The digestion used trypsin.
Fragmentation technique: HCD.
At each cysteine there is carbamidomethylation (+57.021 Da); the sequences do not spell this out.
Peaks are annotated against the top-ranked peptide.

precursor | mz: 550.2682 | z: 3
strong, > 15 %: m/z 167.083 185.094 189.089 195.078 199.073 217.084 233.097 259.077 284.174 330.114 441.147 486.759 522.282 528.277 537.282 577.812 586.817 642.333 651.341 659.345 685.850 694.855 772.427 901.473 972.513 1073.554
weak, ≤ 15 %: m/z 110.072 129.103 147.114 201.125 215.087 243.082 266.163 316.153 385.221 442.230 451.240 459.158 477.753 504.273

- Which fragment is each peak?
  537.282 [y9++] | 586.817 [y10++] | 694.855 [y12++] | 217.084 [SE internal] | 528.277 [y9-H2O++] | 233.097 [a2] | 199.073 [SE-H2O internal] | 659.345 [y5] | 486.759 [y8++] | 577.812 [y10-H2O++] | 522.282 [y4] | 651.341 [y11++] | 642.333 [y11-H2O++] | 972.513 [y8] | 189.089 [SE-CO internal] | 685.850 [y12-H2O++] | 772.427 [y6] | 1073.554 [y9] | 330.114 [b3-H2O] | 901.473 [y7] | 284.174 [y2] | 385.221 [y3] | 504.273 [y4-H2O] | 147.114 [y1] | 110.072 [imm. H] | 243.082 [b2-H2O] | 129.103 [y1-H2O] | 201.125 [VT internal] | 442.230 [y7-H2O++] | 459.158 [b4-H2O] | 477.753 [y8-H2O++] | 451.240 [y7++] | 316.153 [SEV internal] | 266.163 [y2-H2O]

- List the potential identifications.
  EMSEVTAELHHTHK (0.99)

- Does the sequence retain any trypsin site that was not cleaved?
  Zero.

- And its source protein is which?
  Centrosomal protein of 72 kDa (CEP72, Q9P209), residues 498 to 511.

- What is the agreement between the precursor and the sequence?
  The calculated m/z comes out at 550.2631, for an error of +9.2 ppm.